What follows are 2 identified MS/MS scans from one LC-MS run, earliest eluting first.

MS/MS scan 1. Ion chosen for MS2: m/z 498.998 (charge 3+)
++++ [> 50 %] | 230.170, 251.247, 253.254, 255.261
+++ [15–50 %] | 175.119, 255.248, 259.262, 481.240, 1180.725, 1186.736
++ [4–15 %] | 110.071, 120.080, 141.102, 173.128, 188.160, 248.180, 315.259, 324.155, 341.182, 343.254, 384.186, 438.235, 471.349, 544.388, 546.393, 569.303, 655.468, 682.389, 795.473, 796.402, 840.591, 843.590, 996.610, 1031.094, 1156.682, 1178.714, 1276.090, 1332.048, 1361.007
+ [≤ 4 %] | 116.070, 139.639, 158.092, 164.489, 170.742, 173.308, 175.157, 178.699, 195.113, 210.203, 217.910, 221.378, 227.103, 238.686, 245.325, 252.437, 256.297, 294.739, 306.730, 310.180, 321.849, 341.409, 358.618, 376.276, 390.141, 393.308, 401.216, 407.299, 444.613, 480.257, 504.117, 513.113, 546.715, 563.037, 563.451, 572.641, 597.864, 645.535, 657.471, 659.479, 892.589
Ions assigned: 230.170 (intact tag), 175.119 (y1), 481.240 (y4-NH3), 569.303 (y5), 682.389 (y6), 384.186 (y3-NH3), 795.473 (y7), 315.259 (a1), 343.254 (b1), 401.216 (y3), 158.092 (y1-NH3), 407.299 (b3²⁺), 480.257 (y4-H2O)
Potential peptides:
1. (tmt)-IK(tmt)IIAPPER	fairly high
Calculated monoisotopic mass: 1493.9699 Da | Backbone bonds with an ion: 6 of 8 | Precursor neutral mass: 1493.972 Da

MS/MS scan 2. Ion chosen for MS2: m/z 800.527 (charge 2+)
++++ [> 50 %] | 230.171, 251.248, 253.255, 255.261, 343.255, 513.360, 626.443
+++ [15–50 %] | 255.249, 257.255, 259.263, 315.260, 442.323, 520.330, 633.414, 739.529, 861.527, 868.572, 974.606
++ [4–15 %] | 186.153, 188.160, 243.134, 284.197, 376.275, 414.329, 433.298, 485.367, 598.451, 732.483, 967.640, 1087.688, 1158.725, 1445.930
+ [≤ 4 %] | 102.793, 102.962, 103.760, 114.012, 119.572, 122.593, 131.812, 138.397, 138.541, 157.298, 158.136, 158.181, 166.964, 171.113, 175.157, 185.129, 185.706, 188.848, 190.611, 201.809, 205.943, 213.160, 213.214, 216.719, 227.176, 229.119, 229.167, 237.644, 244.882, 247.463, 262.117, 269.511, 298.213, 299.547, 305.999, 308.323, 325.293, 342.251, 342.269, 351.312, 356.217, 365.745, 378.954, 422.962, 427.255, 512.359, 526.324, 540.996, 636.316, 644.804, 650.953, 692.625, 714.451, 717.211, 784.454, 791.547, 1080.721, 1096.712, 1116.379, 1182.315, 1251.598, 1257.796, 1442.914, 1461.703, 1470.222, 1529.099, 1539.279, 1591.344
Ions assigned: 230.171 (intact tag), 513.360 (b3), 626.443 (b4), 343.255 (b1), 442.323 (b2), 868.572 (b6), 315.260 (a1), 520.330 (y3), 739.529 (b5), 974.606 (y7), 633.414 (y4), 861.527 (y6), 433.298 (y2), 732.483 (y5), 967.640 (b7), 376.275 (y1), 598.451 (a4), 284.197 (int. VAL), 1158.725 (y9), 414.329 (a2), 485.367 (a3), 243.134 (int. IE), 1087.688 (y8), 1080.721 (b8), 1257.796 (y10), 427.255 (int. ALIE), 171.113 (int. VA), 298.213 (int. ALI), 356.217 (int. LIE), 229.119 (int. EV), 227.176 (int. LI), 185.129 (int. AL), 213.160 (int. VL)
Potential peptides:
1. (tmt)-LVALIEVLSGK(tmt)	high
Calculated monoisotopic mass: 1599.0377 Da | Backbone bonds with an ion: 10 of 10 | Precursor neutral mass: 1599.039 Da

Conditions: The biological source of the sample is Mytilus galloprovincialis. Sample conditions: run type: fraction series; material: hemocytes; tmt mix: 5 control and 5 Vibrio splendidus infected pools; fraction: high pH fraction 8. The digest was prepared with trypsin. Instrument: LTQ Orbitrap Elite.